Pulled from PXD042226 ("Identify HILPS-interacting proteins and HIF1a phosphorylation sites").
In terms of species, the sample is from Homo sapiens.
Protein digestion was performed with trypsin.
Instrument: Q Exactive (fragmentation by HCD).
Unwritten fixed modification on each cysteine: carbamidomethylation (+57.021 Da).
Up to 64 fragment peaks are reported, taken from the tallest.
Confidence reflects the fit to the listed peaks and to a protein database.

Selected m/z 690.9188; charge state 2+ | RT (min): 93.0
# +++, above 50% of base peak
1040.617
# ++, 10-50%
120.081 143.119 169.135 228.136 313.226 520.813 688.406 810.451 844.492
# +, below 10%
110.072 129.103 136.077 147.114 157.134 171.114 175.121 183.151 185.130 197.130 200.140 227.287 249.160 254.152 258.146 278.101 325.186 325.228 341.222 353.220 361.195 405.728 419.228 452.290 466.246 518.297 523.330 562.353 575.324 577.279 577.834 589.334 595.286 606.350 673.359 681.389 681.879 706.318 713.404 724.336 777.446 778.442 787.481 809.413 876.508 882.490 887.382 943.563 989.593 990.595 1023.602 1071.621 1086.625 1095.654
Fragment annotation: 143.119 (a2), 157.134 (int IA-CO), 169.135 (int PV-CO), 171.114 (b2), 175.121 (y1), 185.130 (int IA), 197.130 (int PV), 200.140 (a3), 228.136 (b3), 254.152 (int PVG), 313.226 (a4), 341.222 (b4), 353.220 (int PVGV), 520.813 (y10++), 575.324 (y5), 688.406 (y6), 787.481 (y7), 844.492 (y8), 943.563 (y9), 1023.602 (y10-NH3), 1040.617 (y10)
Match: LGGIPVGVIAVETR
Conf.: 99%
Formula: C62H109N17O18 | Calculated mass: 1379.8136 Da | Mass error: +6.8 ppm | Bond coverage: 9 of 13 | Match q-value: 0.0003 | From protein: Acetyl-CoA carboxylase 2 (ACACB, O00763) | Taxon: Homo sapiens